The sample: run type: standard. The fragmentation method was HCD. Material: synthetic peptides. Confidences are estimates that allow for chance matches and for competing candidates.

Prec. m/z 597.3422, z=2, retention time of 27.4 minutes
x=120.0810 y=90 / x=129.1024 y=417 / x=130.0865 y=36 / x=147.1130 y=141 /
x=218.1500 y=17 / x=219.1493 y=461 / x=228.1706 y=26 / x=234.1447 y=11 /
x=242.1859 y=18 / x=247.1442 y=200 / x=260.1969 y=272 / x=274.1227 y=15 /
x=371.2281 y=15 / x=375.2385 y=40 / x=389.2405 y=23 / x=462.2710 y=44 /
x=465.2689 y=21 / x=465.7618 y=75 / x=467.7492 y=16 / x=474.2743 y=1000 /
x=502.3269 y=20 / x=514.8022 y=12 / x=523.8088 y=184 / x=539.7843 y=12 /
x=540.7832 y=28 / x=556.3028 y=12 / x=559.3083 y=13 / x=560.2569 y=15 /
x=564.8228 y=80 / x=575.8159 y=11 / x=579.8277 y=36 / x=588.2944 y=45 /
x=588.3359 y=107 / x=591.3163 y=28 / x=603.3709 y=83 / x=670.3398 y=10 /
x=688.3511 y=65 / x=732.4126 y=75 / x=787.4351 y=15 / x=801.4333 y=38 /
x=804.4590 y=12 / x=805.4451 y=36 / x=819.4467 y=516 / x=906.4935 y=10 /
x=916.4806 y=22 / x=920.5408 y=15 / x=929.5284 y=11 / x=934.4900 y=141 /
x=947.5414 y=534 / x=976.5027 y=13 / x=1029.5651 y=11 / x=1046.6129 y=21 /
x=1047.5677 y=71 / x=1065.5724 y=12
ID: FVKSETLELK, probability 99%
Modifications: none
Elemental formula: C55H92N12O17
Calculated mass: 1192.6703 Da
Precursor mass error: -0.4 ppm
Intensity explained: 92%
Bond coverage: 9 of 9
What each peak is: [(147.1130, "y(1) +K"), (260.1969, "y(2) +L"), (389.2405, "y(3) +E"), (502.3269, "y(4) +L"), (603.3709, "y(5) +T"), (732.4126, "y(6) +E"), (819.4467, "y(7) +S"), (947.5414, "y(8) +K"), (474.2743, "y(8)^2"), (1046.6129, "y(9) +V"), (523.8088, "y(9)^2"), (247.1442, "b(2) +FV"), (375.2385, "b(3) +K"), (462.2710, "b(4) +S"), (591.3163, "b(5) +E"), (805.4451, "b(7) +TL"), (934.4900, "b(8) +E"), (467.7492, "b(8)^2"), (1047.5677, "b(9) +L"), (129.1024, "y(1)-H2O"), (130.0865, "y(1)-NH3"), (242.1859, "y(2)-H2O"), (371.2281, "y(3)-H2O"), (801.4333, "y(7)-H2O"), (929.5284, "y(8)-H2O"), (465.2689, "y(8)-H2O^2"), (465.7618, "y(8)-NH3^2"), (514.8022, "y(9)-H2O^2"), (787.4351, "b(7)-H2O"), (916.4806, "b(8)-H2O"), (1029.5651, "b(9)-H2O"), (219.1493, "a(2)"), (906.4935, "a(8)"), (588.3359, "precursor-H2O^2"), (228.1706, "int(VK)"), (120.0810, "imm. F")]